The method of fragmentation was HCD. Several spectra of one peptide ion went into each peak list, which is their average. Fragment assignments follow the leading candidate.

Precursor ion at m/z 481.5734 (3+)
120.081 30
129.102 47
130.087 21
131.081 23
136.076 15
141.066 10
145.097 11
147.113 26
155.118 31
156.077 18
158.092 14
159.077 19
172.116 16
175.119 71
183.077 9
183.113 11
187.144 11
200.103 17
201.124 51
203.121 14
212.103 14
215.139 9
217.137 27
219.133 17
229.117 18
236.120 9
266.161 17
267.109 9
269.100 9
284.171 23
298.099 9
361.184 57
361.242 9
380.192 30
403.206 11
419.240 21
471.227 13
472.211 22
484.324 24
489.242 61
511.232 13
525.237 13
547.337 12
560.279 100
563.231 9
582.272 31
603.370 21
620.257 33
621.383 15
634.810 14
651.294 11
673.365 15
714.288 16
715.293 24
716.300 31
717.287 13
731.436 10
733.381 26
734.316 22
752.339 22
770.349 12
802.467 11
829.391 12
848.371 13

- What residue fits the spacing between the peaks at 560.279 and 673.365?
  The spacing comes out at 113.086. That corresponds to leucine or isoleucine (L/I), residue mass 113.084.

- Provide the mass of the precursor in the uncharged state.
  Mass (neutral) 1441.698 Da, computed as (m/z − 1.00728) × 3.

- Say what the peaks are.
  * 158.092 = y1-NH3
* 175.119 = y1
* 215.139 = a2
* 236.120 = y4-H2O++
* 361.184 = y3
* 380.192 = b3
* 471.227 = y4-H2O
* 472.211 = y4-NH3
* 489.242 = y4
* 511.232 = b4
* 560.279 = y5
* 582.272 = b5
* 651.294 = b6-H2O
* 673.365 = y6
* 752.339 = b7-H2O
* 770.349 = b7

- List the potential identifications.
  LEHMASTLAQGER (0.99)

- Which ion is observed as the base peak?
  That peak, m/z 560.279, is y5: the last 5 residues (AQGER), charge 1+.

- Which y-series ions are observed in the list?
  y1, y3, y4, y5 and y6.